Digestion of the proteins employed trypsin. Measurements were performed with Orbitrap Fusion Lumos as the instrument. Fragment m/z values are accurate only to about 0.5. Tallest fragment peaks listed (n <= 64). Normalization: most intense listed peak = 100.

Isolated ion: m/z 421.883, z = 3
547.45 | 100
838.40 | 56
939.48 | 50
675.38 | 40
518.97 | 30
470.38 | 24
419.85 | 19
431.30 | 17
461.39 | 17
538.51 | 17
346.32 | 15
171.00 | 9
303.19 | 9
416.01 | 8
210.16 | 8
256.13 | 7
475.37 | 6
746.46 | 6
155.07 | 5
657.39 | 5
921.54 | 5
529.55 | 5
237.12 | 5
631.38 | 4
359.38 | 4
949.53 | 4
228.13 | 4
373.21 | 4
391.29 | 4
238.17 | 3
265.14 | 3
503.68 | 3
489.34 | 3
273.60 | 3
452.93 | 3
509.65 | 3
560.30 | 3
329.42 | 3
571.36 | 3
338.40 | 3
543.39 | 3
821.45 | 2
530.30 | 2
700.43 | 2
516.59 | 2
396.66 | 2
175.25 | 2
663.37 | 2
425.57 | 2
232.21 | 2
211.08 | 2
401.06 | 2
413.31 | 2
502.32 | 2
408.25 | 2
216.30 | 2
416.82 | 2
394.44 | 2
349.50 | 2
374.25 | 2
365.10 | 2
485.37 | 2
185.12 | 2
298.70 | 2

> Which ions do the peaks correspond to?
y1 175.25, y2 232.21, y3 303.19, y4 431.30, y6 675.38, y6 2+ 338.40, y7 838.40, y7 2+ 419.85, y8 939.48, y8 2+ 470.38, y9 2+ 518.97, y9 3+ 346.32, y10 2+ 547.45, b2 171.00, b3 228.13, y6-H2O 657.39, y8-H2O 2+ 461.39, y10-H2O 2+ 538.51, b3-H2O 210.16, precursor-H2O 3+ 416.01

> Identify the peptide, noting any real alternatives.
GIGPTYEDKAGR
Confidence: confident, 99%

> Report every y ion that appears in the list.
y1, y2, y3, y4, y6, y7, y8, y9 and y10.